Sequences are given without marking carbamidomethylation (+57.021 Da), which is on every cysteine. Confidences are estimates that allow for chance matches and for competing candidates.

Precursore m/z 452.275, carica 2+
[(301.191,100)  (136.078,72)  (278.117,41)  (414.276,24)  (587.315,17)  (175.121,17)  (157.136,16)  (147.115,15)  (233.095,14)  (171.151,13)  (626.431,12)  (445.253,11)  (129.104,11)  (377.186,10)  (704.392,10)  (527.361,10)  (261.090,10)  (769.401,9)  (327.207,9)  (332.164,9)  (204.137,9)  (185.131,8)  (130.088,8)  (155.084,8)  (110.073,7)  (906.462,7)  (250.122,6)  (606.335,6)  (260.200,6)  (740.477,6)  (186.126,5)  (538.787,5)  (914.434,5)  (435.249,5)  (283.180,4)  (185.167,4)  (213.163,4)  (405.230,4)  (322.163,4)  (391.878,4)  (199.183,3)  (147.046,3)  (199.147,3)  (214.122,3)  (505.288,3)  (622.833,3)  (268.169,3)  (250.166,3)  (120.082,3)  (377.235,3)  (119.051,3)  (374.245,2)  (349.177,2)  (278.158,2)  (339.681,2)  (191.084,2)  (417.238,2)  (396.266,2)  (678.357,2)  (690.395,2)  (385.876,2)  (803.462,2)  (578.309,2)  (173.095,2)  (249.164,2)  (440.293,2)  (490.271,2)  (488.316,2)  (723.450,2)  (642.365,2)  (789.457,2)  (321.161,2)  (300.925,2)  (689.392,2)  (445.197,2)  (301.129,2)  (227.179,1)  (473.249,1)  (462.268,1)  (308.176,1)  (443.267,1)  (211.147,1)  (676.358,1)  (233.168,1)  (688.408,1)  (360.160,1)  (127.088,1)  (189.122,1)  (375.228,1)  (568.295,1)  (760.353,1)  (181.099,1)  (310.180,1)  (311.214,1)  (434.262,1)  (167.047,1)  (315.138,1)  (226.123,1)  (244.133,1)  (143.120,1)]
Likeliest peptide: YNVIIPGK
Confidence: 0.99
Close rivals: n/a
Mods: none | Elemental formula: C43H70N10O11 | Theoretical neutral mass: 902.5226 Da | Bond coverage: 7 of 7 | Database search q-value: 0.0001 | Neutral mass: 902.535 Da | Residues the ladder does not order: none
Fragment ions:
* 127.088 = internal-PG-CO
* 129.104 = y1-H2O
* 130.088 = y1-NH3
* 136.078 = Imm-Y
* 147.115 = y1
* 155.084 = internal-PG
* 185.167 = internal-VI-CO
* 186.126 = y2-H2O
* 199.183 = internal-II-CO
* 204.137 = y2
* 211.147 = internal-IP
* 213.163 = internal-VI
* 214.122 = internal-NV
* 227.179 = internal-II
* 250.122 = a2
* 261.090 = b2-NH3
* 268.169 = internal-IPG
* 278.117 = b2
* 283.180 = y3-H2O
* 301.191 = y3
* 327.207 = internal-NVI
* 360.160 = b3-NH3
* 377.186 = b3
* 396.266 = y4-H2O
* 414.276 = y4
* 440.293 = internal-NVII
* 443.267 = p-H2O^2
* 473.249 = b4-NH3
* 490.271 = b4
* 527.361 = y5
* 626.431 = y6
* 723.450 = y7-NH3
* 740.477 = y7
Another precursor seems to contribute: VVTDLDLK, charge 2, m/z 451.77; its peaks: b2 199.147, y2 260.200, y3 375.228, y4 488.316, y6 704.392, y7 803.462

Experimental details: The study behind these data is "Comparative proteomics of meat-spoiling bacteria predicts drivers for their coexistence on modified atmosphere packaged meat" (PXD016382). Recorded for this sample: material: bacterial cells; medium: meat simulation medium; time: exponential growth phase. The proteins were cleaved with trypsin. Measured on Q Exactive HF-X (HCD).